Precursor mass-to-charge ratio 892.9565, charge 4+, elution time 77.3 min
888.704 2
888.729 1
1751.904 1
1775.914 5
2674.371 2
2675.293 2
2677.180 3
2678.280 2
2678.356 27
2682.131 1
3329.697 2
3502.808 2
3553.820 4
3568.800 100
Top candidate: HTYQVLELELQSLLNM(ox)KEALEHTLEETNAR
Estimated probability: 0.60
Lower-ranked matches: another sequence or form - 0.40
Annotation: precursor-NH3++++ 888.704 | precursor 3568.800

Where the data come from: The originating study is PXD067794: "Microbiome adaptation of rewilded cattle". The sample under study is from Bos taurus. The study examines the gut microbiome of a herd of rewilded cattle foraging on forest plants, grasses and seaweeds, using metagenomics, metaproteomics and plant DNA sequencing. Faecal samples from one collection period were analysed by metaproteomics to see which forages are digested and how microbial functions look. The sample was digested using trypsin. Instrument = timsTOF Pro.